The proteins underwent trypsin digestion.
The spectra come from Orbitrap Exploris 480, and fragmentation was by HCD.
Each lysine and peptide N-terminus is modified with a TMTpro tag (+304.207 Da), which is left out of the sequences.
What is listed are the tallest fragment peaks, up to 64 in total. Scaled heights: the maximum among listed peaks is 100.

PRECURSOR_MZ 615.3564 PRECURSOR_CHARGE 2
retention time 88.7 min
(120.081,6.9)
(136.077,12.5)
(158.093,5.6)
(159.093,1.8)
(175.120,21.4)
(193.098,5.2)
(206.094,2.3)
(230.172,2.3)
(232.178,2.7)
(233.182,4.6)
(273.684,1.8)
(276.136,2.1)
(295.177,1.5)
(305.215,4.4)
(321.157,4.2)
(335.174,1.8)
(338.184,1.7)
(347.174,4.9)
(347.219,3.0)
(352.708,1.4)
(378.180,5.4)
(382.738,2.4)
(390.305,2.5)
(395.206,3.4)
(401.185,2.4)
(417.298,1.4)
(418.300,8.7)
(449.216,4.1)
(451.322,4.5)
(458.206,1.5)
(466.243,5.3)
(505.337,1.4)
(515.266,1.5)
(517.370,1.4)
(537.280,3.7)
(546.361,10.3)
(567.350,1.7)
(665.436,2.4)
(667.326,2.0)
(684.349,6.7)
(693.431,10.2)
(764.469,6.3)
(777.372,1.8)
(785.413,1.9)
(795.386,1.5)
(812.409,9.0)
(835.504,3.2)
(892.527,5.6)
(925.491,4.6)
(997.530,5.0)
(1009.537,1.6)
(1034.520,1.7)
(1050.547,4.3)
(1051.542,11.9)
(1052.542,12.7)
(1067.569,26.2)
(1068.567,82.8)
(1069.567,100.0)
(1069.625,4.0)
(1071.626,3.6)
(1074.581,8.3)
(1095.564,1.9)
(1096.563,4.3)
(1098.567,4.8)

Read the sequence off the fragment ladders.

At charge 2+, a precursor m/z of 615.3564 gives a neutral mass of 1228.698 Da.

Reading the y ions from the C-terminus, with water plus a proton (19.018) as the start:
y1 175.120: +156.102 = R
y2 338.184: +163.064 = Y
y3 395.206: +57.022 = G
y4 466.243: +71.037 = A
y5 537.280: +71.037 = A
y6 684.349: +147.069 = F
y7 812.409: +128.060 = Q
End of the y ladder to MH+: 417.30 = L/I with the terminal +304.21

b ladder, read from the N-terminal end, beginning with a proton (1.007):
b1 418.300: +417.293 = L/I with the terminal +304.21
b2 546.361: +128.061 = Q
b3 693.431: +147.070 = F
b4 764.469: +71.038 = A
b5 835.504: +71.035 = A
b6 892.527: +57.023 = G
Remaining mass between the last b ion and MH+ - H2O: 319.17 = a gap, perhaps R + Y

The matched peptide is LQFAAGYR, calculated mass 1228.689 Da. Caveat: nothing in these steps tells L from I.

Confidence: firm, 99%
Marked peaks: 175.120 (y(1)) | 136.077 (immonium Y) | 546.361 (b(2)) | 693.431 (b(3)) | 812.409 (y(7)) | 418.300 (b(1)) | 120.081 (immonium F) | 684.349 (y(6)) | 764.469 (b(4)) | 158.093 (y(1)-NH3) | 892.527 (b(6)) | 378.180 (y(3)-NH3) | 466.243 (y(4)) | 347.174 (internal QFA) | 305.215 (whole tag) | 321.157 (y(2)-NH3) | 449.216 (y(4)-NH3) | 537.280 (y(5)) | 395.206 (y(3)) | 835.504 (b(5)) | 390.305 (a(1)) | 665.436 (a(3)) | 667.326 (y(6)-NH3) | 338.184 (y(2)) | 795.386 (y(7)-NH3)